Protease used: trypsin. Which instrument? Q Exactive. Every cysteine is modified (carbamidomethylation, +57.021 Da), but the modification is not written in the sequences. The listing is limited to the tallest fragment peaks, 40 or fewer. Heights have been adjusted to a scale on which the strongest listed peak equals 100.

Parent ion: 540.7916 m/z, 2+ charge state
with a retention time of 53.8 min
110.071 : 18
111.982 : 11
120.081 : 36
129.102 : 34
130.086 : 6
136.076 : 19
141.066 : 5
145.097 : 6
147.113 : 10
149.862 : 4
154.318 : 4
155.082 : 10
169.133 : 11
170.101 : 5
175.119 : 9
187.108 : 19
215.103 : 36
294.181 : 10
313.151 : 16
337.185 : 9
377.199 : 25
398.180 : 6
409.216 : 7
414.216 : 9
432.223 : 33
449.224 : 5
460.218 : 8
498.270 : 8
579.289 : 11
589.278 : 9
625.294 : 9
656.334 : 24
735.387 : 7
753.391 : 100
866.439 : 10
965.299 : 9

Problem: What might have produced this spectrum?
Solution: VDIPGTGFFK
Reliability: 0.99

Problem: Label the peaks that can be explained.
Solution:
immonium F 120.081
y1-H2O 129.102
y1-NH3 130.086
y1 147.113
internal PG 155.082
a2 187.108
b2 215.103
y2 294.181
internal PGTG 313.151
y7 2+ 377.199
internal PGTGF 460.218
y4 498.270
y6 656.334
y7-H2O 735.387
y7 753.391